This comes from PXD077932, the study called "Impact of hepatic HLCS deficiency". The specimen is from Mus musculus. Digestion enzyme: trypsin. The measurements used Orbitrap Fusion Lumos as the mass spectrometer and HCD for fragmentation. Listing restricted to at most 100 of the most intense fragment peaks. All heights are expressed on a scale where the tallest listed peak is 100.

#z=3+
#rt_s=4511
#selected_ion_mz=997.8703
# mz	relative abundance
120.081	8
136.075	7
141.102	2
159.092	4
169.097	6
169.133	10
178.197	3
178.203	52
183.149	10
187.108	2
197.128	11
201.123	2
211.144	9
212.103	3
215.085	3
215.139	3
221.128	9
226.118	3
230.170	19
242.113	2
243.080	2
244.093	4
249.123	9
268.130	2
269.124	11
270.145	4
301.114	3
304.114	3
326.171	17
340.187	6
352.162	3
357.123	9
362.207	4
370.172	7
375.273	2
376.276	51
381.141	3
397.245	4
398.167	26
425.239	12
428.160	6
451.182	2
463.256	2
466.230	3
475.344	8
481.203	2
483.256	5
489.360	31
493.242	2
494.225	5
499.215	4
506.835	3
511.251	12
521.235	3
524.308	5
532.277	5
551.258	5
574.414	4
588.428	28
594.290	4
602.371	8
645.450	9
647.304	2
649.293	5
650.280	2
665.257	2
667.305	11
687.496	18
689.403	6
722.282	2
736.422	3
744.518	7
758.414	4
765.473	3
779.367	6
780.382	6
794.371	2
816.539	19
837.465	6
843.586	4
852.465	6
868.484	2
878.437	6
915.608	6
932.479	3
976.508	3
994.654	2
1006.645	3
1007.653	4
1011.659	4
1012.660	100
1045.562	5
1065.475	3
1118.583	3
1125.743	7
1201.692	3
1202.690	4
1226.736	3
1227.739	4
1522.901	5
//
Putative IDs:
1. TFITSDFMTGVPATPGNEIPVEVVLK[+229.1629] (0.90)
PTMs: a TMT 6/10/11-plex tag on K26
Precursor mass error: +0.4 ppm
Bonds covered: 12 of 25
Protein match: GMP synthase [glutamine-hydrolyzing] (Gmps, Q3THK7)
Position in protein: 639-664
Assigned peaks: 376.276 y1, 489.360 y2, 588.428 y3, 687.496 y4, 816.539 y5, 915.608 y6, 1012.660 y7, 506.835 y7^2, 1125.743 y8, 1522.901 y12, 249.123 b2, 362.207 b3, 463.256 b4, 994.654 y7-H2O, 532.277 b5-H2O, 647.304 b6-H2O, 794.371 b7-H2O, 221.128 a2, 269.124 internal PGN, 270.145 internal PAT, 301.114 internal GNE, 304.114 internal TSD, 326.171 internal PVE, 340.187 internal EIP, 370.172 internal TPGN, 398.167 internal PGNE, 425.239 internal PVEV, 451.182 internal TSDF, 511.251 internal PGNEI, 524.308 internal PVEVV, 120.081 imm. F, 230.170 intact tag